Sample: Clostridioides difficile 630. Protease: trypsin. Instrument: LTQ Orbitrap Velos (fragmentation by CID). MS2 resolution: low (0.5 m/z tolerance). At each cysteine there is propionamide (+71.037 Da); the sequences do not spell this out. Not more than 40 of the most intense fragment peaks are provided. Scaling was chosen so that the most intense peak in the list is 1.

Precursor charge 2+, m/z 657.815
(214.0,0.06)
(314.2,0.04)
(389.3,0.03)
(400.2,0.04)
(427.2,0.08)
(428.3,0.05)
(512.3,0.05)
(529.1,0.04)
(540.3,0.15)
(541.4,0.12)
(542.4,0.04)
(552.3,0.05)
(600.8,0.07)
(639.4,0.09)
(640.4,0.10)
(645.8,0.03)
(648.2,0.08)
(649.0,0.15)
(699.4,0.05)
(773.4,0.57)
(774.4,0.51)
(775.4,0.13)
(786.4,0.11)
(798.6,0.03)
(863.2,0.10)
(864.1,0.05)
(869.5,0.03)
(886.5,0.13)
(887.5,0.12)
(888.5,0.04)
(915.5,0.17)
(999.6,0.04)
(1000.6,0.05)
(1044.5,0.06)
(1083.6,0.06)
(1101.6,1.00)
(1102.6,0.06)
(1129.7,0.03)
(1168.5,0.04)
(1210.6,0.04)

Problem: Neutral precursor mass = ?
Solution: M = (m/z − 1.00728) × 2 = 1313.615 Da.

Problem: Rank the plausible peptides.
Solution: NVGEESFYLEK
Confidence: 99%

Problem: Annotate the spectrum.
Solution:
y9: 1101.6
y7: 915.5
parent-H2O++: 649.0
y6: 786.4
y10++: 600.8
y9 13C: 1102.6
y8: 1044.5
y9-H2O: 1083.6
b2: 214.0
y4: 552.3
b5-NH3: 512.3
y5: 699.4
b10: 1168.5
b4: 400.2
b5: 529.1
y3: 389.3

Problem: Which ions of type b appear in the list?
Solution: b2, b4, b5 and b10.

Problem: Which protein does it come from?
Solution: glutamine synthetase (glnA, Q18BL0), residues 455 to 465.